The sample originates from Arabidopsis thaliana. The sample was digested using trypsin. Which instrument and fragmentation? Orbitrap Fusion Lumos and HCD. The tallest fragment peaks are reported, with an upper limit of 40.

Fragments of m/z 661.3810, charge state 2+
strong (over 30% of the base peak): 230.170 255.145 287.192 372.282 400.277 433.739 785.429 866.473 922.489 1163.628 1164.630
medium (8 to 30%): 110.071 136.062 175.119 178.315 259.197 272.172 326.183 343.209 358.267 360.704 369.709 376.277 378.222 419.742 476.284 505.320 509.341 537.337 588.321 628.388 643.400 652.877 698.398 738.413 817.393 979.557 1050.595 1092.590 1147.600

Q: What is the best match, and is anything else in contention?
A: {"(tmt)-GLHSNQIAPR": "99%"}

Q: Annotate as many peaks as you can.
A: imm H 110.07 | y1 175.12 | tag ion 230.17 | y2-NH3 255.15 | a1 259.20 | y2 272.17 | b1 287.19 | y3-NH3 326.18 | y3 343.21 | b5-H2O 2+ 360.70 | b5 2+ 369.71 | a2 372.28 | b2 400.28 | b6 2+ 433.74 | a3 509.34 | b3 537.34 | y6 698.40 | b5 738.41 | y7 785.43 | b6 866.47 | y8 922.49 | b7 979.56 | b8 1050.60

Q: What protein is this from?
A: Stromal processing peptidase, chloroplastic (SPP, Q9FIH8), residues 1138 to 1147 (shared; other genes: 3).

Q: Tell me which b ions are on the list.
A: b1, b2, b3, b5, b6, b7 and b8.

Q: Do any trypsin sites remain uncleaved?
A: Missed cleavages: none.

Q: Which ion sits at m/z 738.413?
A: Ion: b5. m/z: 738.413. Corresponds to the first 5 residues (GLHSN), charge 1+.